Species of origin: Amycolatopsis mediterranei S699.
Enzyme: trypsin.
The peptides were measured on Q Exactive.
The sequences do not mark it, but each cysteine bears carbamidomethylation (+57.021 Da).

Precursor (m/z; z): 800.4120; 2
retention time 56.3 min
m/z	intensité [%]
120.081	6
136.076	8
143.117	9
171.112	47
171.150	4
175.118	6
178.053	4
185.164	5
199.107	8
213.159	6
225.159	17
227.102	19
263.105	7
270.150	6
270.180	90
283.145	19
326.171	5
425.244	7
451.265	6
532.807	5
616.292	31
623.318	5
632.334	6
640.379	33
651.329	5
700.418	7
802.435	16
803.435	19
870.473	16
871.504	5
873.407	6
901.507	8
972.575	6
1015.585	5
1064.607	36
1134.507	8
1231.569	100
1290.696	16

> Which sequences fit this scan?
#1 AVVVPGGFSYGDYLR [0.99]

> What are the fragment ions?
mz,ion
1231.569,y11
270.180,b3
171.112,b2
616.292,y11²⁺
143.117,a2
136.076,imm Y
175.118,y1
451.265,y3
120.081,imm F
873.407,y7
623.318,y5

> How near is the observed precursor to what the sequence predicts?
The calculated m/z is 800.4119, so the error is +0.1 ppm.

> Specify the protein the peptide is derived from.
Phosphoribosylformylglycinamidine synthase subunit PurQ (purQ, A0A9R0P7E5), residues 45 to 59.